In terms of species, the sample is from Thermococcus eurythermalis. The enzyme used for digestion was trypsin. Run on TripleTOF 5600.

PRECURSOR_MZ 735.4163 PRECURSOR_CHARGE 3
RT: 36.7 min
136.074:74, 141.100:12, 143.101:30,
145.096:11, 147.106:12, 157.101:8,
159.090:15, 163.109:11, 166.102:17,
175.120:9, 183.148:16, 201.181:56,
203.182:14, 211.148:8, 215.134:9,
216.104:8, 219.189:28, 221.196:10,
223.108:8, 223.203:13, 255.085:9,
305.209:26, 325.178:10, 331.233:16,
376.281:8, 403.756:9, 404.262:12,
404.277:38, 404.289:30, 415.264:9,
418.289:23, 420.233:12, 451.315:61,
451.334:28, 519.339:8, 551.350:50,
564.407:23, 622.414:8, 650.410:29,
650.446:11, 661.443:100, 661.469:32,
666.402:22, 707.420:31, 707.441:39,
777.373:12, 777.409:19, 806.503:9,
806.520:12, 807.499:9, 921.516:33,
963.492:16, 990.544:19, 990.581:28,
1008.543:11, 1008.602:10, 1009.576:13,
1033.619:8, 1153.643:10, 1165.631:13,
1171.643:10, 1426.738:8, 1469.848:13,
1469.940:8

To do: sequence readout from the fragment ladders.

The neutral mass calculated from the precursor m/z 735.4163 and charge 3+ is 2203.227 Da.

y ions: C-terminus first, starting mass water plus a proton (19.018):
y1 451.315: +432.297 = K(+304.21)
y2 564.407: +113.092 = L/I
y3 661.443: +97.036 = P
y(n) 1033.619: +372.176 = maybe W + W
End of the y ladder to MH+: 1170.62 = unidentified residues

b ladder, starting at 1.007 for a proton, read from the N-terminus:
b1 404.277: +403.270 = V with the terminal +304.21
b2 551.350: +147.073 = F
b3 650.410: +99.060 = V
b4 707.441: +57.031 = G
b5 806.503: +99.062 = V
b6 921.516: +115.013 = D

Joining the ladders at b 921.516 and y 1033.619: 250.11 = a gap consistent with S + Y

Partial sequence: (itraq8)-VFVGVD[250.11 Da][372.176 Da]PLK(itraq8). L is written for L/I.

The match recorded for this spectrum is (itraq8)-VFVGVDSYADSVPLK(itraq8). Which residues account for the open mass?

250.11 Da is SY, whose residues add up to 250.095.
372.176 Da is ADSV, whose residues add up to 372.164.
Its calculated mass is 2203.235 Da, and the precursor gives 2203.227.

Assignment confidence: 99%
Fragment ions: y1 451.32, y2 564.41, y3 661.44, y3²⁺ 331.23, y7 1033.62, b1 404.28, b2 551.35, b3 650.41, b4 707.44, b5 806.50, b6 921.52, b8 1171.64, b7-H2O 990.54, b11-H2O 1426.74, a1 376.28, a3 622.41, immonium Y 136.07, intact tag 305.21, b5 isotope 807.50